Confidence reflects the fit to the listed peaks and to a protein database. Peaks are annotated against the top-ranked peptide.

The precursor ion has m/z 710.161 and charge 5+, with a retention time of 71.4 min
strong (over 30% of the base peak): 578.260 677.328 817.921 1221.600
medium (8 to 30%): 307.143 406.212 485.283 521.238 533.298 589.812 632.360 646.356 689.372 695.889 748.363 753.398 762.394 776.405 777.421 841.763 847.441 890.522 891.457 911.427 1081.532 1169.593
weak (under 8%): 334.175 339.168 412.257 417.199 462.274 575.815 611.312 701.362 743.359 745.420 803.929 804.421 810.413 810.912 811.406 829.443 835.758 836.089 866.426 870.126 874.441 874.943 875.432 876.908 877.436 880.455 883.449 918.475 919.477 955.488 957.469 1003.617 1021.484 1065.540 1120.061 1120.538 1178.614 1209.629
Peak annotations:
307.143: y3 +CGK
406.212: y4 +V
521.238: y5 +D
578.260: y6 +G
677.328: y7 +V
339.168: y7^2+
748.363: y8 +A
911.427: y9 +Y
1081.532: y11 +GI
1209.629: y12 +K
762.394: y15^2+ +TNV
883.449: y17^2+ +QN
412.257: b4
743.359: b7 +TDD
1065.540: b10 +KGH
1178.614: b11 +I
589.812: b11^2+
646.356: b12^2+ +I
695.889: b13^2+ +V
753.398: b14^2+ +D
817.921: b15^2+ +E
891.457: b16^2+ +F
955.488: b17^2+ +Q
1120.061: b20^2+ +NTN
1169.593: b21^2+ +V
841.763: b23^3+ +KG
810.413: y16-H2O^2+
810.912: y16-NH3^2+
874.441: y17-H2O^2+
874.943: y17-NH3^2+
611.312: b6-NH3
334.175: internal-GIY
462.274: internal-KGIY
Peptide: LGIQTDDKGHIIVDEFQNTNVKGIYAVGDVCGK - firm
PTMs: none
Elemental formula: C155H248N42O51S
Intensity explained: 61%
Backbone bonds with an ion: 22 of 32
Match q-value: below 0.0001
Protein match: Glutathione reductase, mitochondrial (GSR, P00390)
Order taken from the database: L1-Q4, T5-D7, K8-H10, T19-N20, C31-K33

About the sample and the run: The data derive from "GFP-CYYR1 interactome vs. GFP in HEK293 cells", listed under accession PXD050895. Sample species: Homo sapiens. Sample conditions: strain: HEK293; material: cell lysate; extract: GFP-Trap affinity pull-down. Enzymatic digestion was performed using trypsin. Acquired on Q Exactive HF-X with HCD.